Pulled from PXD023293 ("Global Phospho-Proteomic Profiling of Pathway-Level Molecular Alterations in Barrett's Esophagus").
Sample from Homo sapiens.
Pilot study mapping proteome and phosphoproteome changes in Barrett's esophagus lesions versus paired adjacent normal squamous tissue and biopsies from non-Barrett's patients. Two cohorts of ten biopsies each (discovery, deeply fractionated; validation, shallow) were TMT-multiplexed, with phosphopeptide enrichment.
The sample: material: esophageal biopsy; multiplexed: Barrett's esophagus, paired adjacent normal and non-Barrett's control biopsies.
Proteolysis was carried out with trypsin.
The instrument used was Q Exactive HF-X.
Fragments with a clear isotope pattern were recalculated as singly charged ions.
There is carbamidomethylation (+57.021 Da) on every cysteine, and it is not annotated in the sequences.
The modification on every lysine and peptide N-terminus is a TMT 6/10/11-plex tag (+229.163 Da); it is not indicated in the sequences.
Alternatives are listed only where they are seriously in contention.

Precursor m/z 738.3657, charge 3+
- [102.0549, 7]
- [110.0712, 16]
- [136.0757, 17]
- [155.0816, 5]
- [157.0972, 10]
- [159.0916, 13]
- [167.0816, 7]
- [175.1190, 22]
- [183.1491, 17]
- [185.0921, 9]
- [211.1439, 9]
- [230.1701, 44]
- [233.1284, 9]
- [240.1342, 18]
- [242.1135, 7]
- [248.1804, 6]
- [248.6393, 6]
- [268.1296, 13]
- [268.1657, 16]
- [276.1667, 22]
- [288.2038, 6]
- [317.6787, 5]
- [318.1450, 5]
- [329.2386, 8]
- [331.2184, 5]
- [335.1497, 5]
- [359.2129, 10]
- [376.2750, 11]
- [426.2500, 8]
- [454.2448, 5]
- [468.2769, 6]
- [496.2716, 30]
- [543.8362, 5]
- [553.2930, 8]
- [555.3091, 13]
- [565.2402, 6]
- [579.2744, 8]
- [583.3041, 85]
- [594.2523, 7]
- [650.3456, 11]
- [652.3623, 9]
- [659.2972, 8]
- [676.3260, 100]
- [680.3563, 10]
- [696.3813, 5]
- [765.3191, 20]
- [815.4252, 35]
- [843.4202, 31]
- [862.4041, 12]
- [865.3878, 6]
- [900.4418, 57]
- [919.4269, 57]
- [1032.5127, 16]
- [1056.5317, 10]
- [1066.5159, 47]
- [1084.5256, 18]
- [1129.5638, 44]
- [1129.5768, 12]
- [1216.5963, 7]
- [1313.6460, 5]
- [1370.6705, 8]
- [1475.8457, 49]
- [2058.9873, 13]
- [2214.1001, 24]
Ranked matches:
  EHSPYGPSPLGWPSSETR, probability 99%
Mass error: +0.0 ppm | Matched intensity: 77% | Bond coverage: 15 of 17 | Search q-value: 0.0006 | From protein: Melanoma inhibitory activity protein 2 (MIA2, Q96PC5) | Position in protein: 1123-1140 | Protein's organism: Homo sapiens | Measured neutral mass: 2212.075 Da | Residues the ladder does not order: S14-E16
Assigned peaks:
mz,ion
102.0549,imm. E
110.0712,imm. H
136.0757,imm. Y
155.0816,internal-GP
157.0972,internal-SP-28
159.0916,imm. W
167.0816,internal-SP-18
175.1190,y(1)
183.1491,internal-PL-28
185.0921,internal-SP
211.1439,internal-PL
230.1701,cleaved tag
242.1135,internal-GPS
248.6393,b(2)(2+)
268.1657,internal-PLG
276.1667,y(2)
318.1450,internal-PYG
331.2184,a(1)
359.2129,b(1)
454.2448,internal-PLGW
468.2769,a(2)
496.2716,b(2)
555.3091,a(3)
579.2744,y(5)
583.3041,b(3)
652.3623,a(4)
659.2972,y(6)-17
676.3260,y(6)
680.3563,b(4)
815.4252,a(5)
843.4202,b(5)
862.4041,y(7)
900.4418,b(6)
919.4269,y(8)
1032.5127,y(9)
1056.5317,a(8)
1066.5159,b(8)-18
1084.5256,b(8)
1129.5638,y(10)
1216.5963,y(11)
1313.6460,y(12)
1370.6705,y(13)